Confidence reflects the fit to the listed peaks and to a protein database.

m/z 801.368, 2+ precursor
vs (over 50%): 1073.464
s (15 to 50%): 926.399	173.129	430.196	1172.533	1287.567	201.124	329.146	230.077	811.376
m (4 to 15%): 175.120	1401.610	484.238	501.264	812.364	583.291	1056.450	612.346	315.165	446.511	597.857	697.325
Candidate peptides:
* SLNDVFDNNSSYAR - 0.99
Formula: C67H100N20O26
Cleavages seen: 9 of 13
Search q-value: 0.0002
Order taken from the database: S1-L2, S10-A13
Annotated peaks: a2 = 173.129; y1 = 175.120; b2 = 201.124; internal ND = 230.077; b3 = 315.165; internal NDV = 329.146; b4 = 430.196; y5 = 583.291; y6 = 697.325; y7 = 811.376; y8 = 926.399; y9-17 = 1056.450; y9 = 1073.464; y10 = 1172.533; y11 = 1287.567; y12 = 1401.610

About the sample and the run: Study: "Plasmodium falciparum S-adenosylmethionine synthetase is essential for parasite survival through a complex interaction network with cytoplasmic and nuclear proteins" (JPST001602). Recorded for this sample: organism: Plasmodium falciparum; strain: NF54; extract: streptavidin pull-down of biotinylated proteins; method: nanoLC-MS/MS Orbitrap Exploris 480 DDA positive mode. Digestion was done with trypsin. Fragmentation was carried out by HCD.